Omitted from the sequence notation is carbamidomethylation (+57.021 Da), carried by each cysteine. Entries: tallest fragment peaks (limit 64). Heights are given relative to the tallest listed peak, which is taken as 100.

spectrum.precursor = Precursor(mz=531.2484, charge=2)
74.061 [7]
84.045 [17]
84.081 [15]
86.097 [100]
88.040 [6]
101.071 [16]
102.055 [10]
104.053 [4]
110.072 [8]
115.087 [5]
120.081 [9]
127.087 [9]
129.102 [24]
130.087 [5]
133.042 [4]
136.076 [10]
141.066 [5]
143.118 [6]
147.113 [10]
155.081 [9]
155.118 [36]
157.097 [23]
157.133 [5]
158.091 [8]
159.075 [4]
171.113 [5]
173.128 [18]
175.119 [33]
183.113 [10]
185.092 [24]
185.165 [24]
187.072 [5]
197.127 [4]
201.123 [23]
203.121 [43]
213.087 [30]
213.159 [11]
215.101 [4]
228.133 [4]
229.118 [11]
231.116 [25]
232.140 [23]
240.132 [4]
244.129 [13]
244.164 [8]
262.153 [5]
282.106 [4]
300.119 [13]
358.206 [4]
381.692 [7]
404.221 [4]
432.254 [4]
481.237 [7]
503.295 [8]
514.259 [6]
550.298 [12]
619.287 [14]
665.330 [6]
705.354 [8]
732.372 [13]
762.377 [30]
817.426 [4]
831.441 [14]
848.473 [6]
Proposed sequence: SPDPDFVER [very high, 99%]
PTMs: none
Formula: C46H68N12O17
Monoisotopic mass: 1060.4825 Da
Explained intensity: 24%
Backbone bonds with an ion: 5 of 8
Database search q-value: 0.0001
Measured neutral mass: 1060.482 Da
Order not fixed by the main ion series: S1-P2, F6-E8
Fragment annotation: 175.119 -> y1; 550.298 -> y4; 665.330 -> y5; 762.377 -> y6; 381.692 -> y6 2+; 185.092 -> b2; 300.119 -> b3; 158.091 -> y1-NH3; 282.106 -> b3-H2O; 157.097 -> a2; 84.045 -> immonium E-H2O; 88.040 -> immonium D; 102.055 -> immonium E; 120.081 -> immonium F

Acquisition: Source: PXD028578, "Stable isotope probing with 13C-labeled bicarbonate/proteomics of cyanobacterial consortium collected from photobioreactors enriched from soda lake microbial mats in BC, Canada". Recorded for this sample: organism: cyanobacterial consortium (Candidatus Phormidium alkaliphilum with heterotrophic bacteria); material: cell pellet; treatment: 13C-bicarbonate (2% 13C); setting: stirred photobioreactor, 16:8 h light:dark. For digestion, trypsin was used. Spectra were acquired by HCD fragmentation; the instrument was Q Exactive.